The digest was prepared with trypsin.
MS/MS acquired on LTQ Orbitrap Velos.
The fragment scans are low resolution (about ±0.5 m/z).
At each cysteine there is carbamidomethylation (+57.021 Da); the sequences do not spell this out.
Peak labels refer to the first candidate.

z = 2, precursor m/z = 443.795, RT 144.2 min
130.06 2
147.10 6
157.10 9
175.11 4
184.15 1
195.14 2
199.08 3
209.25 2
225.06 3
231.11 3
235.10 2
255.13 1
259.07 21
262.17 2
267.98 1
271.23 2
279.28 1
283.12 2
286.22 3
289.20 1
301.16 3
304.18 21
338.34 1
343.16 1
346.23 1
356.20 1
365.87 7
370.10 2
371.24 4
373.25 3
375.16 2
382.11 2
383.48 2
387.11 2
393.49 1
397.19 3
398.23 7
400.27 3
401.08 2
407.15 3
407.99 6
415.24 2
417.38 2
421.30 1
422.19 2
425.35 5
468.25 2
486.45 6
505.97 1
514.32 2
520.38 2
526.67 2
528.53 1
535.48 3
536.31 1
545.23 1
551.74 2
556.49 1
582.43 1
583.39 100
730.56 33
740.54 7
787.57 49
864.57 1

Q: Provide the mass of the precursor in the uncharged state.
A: 885.575 Da, i.e. (m/z − 1.00728) × 2.

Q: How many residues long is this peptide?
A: The peptide is 8 residues long.

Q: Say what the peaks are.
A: y1 +K at 147.10; y3 +LI at 373.25; y4 +I at 486.45; y5 +P at 583.39; y6 +F at 730.56; y6++ at 365.87; y7 +G at 787.57; b2 +VG at 157.10; b3 +F at 304.18; b5 +PI at 514.32; b7 +LI at 740.54; b3-H2O at 286.22

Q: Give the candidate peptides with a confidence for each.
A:
* VGFPILIK, high

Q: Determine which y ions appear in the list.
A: y1, y3, y4, y5, y6 and y7.